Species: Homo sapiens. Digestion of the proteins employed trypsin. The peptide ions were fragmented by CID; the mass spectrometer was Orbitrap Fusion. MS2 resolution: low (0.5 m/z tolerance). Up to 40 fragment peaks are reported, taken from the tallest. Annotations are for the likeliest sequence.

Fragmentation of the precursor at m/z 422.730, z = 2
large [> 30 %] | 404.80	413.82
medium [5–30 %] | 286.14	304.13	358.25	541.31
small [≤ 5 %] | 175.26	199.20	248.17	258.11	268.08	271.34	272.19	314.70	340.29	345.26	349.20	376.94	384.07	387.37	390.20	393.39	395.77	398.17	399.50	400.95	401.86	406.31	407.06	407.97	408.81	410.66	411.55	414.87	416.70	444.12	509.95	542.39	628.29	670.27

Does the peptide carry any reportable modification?
Yes, report acetylation on the N-terminus and acetylation on K6.

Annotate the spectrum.
m/z 175.26: y1
m/z 271.34: y4++
m/z 286.14: b3-H2O
m/z 304.13: b3
m/z 314.70: y5++
m/z 358.25: y6++
m/z 400.95: b4
m/z 413.82: parent-H2O++
m/z 541.31: y4
m/z 542.39: y4 isotope
m/z 628.29: y5
m/z 670.27: b6

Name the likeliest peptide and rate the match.
[Acetyl]-SSSPVK[Acetyl]R
Conf.: 0.99
Also possible: none